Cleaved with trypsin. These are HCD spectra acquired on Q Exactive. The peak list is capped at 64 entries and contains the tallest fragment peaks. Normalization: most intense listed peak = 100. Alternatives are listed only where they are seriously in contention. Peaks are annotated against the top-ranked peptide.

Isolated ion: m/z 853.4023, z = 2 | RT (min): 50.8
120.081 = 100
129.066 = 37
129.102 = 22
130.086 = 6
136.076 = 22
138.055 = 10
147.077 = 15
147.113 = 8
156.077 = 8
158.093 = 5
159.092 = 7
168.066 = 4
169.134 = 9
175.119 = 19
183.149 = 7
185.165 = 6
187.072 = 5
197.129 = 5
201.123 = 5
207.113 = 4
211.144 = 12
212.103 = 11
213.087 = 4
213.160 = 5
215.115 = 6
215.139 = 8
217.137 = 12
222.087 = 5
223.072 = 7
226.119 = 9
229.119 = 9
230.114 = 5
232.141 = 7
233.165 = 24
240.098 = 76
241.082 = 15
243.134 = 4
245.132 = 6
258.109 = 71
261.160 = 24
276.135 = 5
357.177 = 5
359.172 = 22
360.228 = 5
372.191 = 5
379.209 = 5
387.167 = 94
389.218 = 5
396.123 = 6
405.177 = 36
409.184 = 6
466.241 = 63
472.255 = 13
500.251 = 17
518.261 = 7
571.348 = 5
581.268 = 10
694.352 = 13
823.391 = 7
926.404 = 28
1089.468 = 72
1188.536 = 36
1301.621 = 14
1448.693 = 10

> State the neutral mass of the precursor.
1704.790 Da, where the mass equals 2 times (m/z − 1.00728).

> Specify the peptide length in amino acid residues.
Residues: 14.

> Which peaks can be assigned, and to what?
175.119 is y1 | 232.141 is y2 | 379.209 is y3 | 466.241 is y4 | 581.268 is y5 | 694.352 is y6 | 823.391 is y7 | 926.404 is y8 | 1089.468 is y9 | 1188.536 is y10 | 1301.621 is y11 | 1448.693 is y12 | 258.109 is b2 | 405.177 is b3 | 518.261 is b4 | 158.093 is y1-NH3 | 215.115 is y2-NH3 | 240.098 is b2-H2O | 241.082 is b2-NH3 | 387.167 is b3-H2O | 500.251 is b4-H2O | 230.114 is a2 | 185.165 is LV-CO internal | 201.123 is ID-CO internal | 213.160 is LV internal | 215.139 is EI-CO internal | 229.119 is ID internal | 233.165 is FL-CO internal | 243.134 is EI internal | 261.160 is FL internal | 276.135 is QF internal | 360.228 is FLV internal | 389.218 is QFL internal | 396.123 is YCE internal | 120.081 is F immonium | 136.076 is Y immonium

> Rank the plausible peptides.
EQFLVYCEIDSFGR, 99%